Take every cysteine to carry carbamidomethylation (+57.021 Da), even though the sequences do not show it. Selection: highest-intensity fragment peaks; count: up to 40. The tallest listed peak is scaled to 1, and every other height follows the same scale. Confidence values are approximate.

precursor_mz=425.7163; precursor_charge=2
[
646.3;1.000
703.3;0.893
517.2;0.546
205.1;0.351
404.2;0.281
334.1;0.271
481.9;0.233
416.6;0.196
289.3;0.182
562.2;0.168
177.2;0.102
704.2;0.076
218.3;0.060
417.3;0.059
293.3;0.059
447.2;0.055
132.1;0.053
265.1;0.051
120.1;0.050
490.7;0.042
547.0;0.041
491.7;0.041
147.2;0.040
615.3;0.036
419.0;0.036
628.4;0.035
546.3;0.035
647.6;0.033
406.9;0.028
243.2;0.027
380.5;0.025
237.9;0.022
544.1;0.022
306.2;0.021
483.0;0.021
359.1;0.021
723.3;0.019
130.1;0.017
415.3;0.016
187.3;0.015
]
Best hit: FGELDAAK
Confidence in the match: confident
Next best: none in contention
Chemical formula: C38H59N9O13
Monoisotopic mass: 849.4232 Da
Residues whose order the peaks leave open: none
Assignments: 130.1 -> y1-NH3, 147.2 -> y1, 177.2 -> a2, 205.1 -> b2, 218.3 -> y2, 289.3 -> y3, 306.2 -> a3, 334.1 -> b3, 404.2 -> y4, 416.6 -> p-H2O++, 447.2 -> b4, 517.2 -> y5, 544.1 -> b5-H2O, 562.2 -> b5, 615.3 -> b6-H2O, 628.4 -> y6-H2O, 646.3 -> y6, 703.3 -> y7

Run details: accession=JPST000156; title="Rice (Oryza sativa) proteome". Sample: Oryza sativa. The proteins had been digested by trypsin. Spectra were acquired on LTQ Orbitrap. Fragment tolerance: 0.5 m/z.